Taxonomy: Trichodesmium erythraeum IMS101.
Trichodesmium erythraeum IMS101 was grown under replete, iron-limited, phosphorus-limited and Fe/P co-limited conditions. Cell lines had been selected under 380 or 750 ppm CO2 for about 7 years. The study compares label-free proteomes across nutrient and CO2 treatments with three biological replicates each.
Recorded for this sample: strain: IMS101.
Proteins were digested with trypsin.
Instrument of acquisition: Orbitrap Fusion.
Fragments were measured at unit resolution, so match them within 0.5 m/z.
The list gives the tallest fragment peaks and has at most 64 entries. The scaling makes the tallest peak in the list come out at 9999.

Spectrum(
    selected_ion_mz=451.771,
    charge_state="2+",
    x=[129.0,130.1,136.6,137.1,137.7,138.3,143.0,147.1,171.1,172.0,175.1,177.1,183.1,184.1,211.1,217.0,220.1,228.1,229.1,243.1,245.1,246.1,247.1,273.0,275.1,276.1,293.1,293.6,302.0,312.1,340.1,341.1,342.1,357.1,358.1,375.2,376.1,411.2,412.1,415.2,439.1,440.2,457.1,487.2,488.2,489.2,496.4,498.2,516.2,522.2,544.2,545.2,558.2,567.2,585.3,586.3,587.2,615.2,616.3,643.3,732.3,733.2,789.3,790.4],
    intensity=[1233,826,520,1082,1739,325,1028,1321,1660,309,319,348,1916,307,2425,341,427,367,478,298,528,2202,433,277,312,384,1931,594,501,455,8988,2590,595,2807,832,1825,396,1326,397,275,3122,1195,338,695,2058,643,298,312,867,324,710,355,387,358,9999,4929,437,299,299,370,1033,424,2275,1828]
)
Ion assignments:
m/z 147.1: y1
m/z 246.1: y2
m/z 375.2: y3
m/z 488.2: y4
m/z 585.3: y5
m/z 293.1: y5^2
m/z 732.3: y6
m/z 789.3: y7
m/z 171.1: b2
m/z 415.2: b4
m/z 129.0: y1-18
m/z 229.1: y2-17
m/z 357.1: y3-18
m/z 567.2: y5-18
m/z 143.0: a2
m/z 376.1: y3 isotope
m/z 489.2: y4 isotope
m/z 586.3: y5 isotope
m/z 733.2: y6 isotope
Hits:
1. LGFPLEVK | 99%
Modified residues: none
Formula: C44H71N9O11
Monoisotopic mass: 901.5273 Da
Explained intensity: 47%
Protein match: dTDP-4-dehydrorhamnose reductase (Tery_1344, Q116B5)
Neutral mass: 901.527 Da
Order taken from the database: none